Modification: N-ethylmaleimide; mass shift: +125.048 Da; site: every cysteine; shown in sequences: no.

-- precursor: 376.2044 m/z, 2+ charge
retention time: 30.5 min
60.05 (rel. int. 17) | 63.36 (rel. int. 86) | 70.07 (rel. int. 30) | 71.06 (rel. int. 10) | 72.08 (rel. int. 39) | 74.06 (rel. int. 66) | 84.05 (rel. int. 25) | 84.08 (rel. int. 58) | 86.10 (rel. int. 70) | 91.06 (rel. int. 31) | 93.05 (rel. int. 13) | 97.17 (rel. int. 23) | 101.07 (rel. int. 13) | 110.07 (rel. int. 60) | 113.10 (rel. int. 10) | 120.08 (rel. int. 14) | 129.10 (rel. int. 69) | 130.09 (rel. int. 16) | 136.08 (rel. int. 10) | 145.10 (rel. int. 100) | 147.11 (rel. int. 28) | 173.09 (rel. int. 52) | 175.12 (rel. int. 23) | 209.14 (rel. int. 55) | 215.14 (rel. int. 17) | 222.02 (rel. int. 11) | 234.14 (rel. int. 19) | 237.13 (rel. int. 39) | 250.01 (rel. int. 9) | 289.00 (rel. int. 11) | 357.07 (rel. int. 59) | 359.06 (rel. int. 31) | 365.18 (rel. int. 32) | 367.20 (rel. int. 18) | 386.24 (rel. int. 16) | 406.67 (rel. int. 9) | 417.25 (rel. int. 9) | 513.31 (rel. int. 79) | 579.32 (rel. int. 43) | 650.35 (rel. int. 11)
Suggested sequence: TATIMSK
Conf.: firm, 99%
PTMs: none
Matched intensity: 45%
Bond coverage: 5 of 6
Species: Drosophila melanogaster
Measured neutral mass: 750.394 Da
Stretches of unproven order: T3-I4
Ions assigned:
y1	147.11
y2	234.14
y3	365.18
y5	579.32
y6	650.35
b2	173.09
y1-H2O	129.10
y1-NH3	130.09
a1	74.06
a2	145.10
prec-H2O^2	367.20
S immonium	60.05
K-NH3 immonium	84.08
L/I immonium	86.10

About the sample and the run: The specimen is from Drosophila melanogaster. Sample details: strain: S2R+; material: cells; genotype: control knockdown (lacZ dsRNA). Cleavage enzyme: trypsin. For these measurements the instrument was Q Exactive Plus and fragmentation was done by HCD.